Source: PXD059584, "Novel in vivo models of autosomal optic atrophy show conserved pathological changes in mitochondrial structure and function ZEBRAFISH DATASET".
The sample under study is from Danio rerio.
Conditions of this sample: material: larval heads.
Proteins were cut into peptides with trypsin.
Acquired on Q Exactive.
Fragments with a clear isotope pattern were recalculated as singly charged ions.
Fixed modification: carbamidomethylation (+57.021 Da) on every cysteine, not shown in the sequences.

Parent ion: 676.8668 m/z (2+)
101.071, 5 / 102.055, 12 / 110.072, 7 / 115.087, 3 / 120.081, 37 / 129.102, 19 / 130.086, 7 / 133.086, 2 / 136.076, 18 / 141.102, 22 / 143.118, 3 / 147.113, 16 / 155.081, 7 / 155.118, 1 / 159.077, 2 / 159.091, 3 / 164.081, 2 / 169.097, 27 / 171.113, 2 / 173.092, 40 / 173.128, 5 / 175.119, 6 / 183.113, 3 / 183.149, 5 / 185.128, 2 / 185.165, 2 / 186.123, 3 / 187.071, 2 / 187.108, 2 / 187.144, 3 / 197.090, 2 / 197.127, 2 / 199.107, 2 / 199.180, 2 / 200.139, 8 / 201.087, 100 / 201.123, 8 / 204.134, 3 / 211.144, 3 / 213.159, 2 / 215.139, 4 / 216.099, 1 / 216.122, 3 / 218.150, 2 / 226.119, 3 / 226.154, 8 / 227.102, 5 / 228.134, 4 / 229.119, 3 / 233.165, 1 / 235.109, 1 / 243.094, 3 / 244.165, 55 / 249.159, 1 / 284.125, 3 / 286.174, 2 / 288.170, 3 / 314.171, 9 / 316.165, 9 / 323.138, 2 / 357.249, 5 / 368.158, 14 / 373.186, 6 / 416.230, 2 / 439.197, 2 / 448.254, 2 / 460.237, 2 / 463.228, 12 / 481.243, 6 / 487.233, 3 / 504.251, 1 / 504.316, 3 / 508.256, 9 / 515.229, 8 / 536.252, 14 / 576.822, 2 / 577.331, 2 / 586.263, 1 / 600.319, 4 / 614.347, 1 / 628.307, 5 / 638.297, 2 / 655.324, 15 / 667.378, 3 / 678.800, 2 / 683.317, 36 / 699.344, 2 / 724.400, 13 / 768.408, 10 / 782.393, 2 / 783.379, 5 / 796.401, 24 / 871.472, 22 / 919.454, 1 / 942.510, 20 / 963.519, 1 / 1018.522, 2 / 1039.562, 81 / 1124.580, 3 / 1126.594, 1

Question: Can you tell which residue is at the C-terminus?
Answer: Lysine, i.e. K.

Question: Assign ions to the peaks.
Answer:
- y1, 147.113
- y2, 244.165
- y3, 357.249
- y4, 504.316
- y5, 667.378
- y6, 724.400
- y7, 871.472
- y8, 942.510
- y9, 1039.562
- y10 2+, 576.822
- b2, 201.087
- b3, 314.171
- y1-H2O, 129.102
- y1-NH3, 130.086
- y2-H2O, 226.154
- a2, 173.092
- a3, 286.174
- int PA-CO, 141.102
- int PA, 169.097
- int LP-CO, 183.149
- int LP, 211.144
- int PAF, 316.165
- int FGY, 368.158
- int PAFG, 373.186
- int AFGY, 439.197
- int GYFI, 481.243
- int FGYF, 515.229
- int PAFGY, 536.252
- int PAFGYF, 683.317
- imm. E, 102.055
- imm. F, 120.081
- imm. Y, 136.076

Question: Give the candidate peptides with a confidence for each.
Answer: AELPAFGYFIPK, probability 0.99